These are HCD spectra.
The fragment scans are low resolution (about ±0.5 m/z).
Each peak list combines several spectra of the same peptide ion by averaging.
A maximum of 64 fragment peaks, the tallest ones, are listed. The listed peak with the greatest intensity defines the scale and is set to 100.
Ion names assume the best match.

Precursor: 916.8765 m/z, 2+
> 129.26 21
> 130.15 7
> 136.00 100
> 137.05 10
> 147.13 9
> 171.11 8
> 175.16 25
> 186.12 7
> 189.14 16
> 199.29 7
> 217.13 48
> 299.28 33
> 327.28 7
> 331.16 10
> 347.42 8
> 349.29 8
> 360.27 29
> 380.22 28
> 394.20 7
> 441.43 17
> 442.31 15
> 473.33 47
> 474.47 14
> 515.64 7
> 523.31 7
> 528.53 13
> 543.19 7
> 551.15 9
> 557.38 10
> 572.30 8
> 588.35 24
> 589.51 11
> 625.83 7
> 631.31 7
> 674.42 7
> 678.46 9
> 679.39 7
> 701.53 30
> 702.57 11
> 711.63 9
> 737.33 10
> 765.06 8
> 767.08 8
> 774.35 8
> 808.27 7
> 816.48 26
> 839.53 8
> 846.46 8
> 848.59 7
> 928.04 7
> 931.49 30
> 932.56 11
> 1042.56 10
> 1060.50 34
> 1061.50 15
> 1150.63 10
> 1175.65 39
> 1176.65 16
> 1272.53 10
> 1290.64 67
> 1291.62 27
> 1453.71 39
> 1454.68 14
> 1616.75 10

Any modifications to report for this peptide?
No.

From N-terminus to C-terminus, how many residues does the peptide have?
15 residues in total.

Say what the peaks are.
- immonium Y, 136.00
- y1, 175.16
- a2, 189.14
- b2-H2O, 199.29
- b2, 217.13
- y3, 360.27
- b3, 380.22
- y4, 473.33
- y4 M+1, 474.47
- b4, 543.19
- y5, 588.35
- y5 M+1, 589.51
- y6, 701.53
- y6 M+1, 702.57
- y7, 816.48
- y8, 931.49
- y8 M+1, 932.56
- y9-H2O, 1042.56
- y9, 1060.50
- y9 M+1, 1061.50
- y10, 1175.65
- y10 M+1, 1176.65
- y11-H2O, 1272.53
- y11, 1290.64
- y11 M+1, 1291.62
- y12, 1453.71
- y12 M+1, 1454.68
- y13, 1616.75

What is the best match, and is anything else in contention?
SEYYDDEDDLDLGQR, 99%

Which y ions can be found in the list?
y1, y3, y4, y5, y6, y7, y8, y9, y10, y11, y12 and y13.

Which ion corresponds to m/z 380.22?
Peak m/z 380.22 -> b3: the first 3 residues (SEY), charge 1+.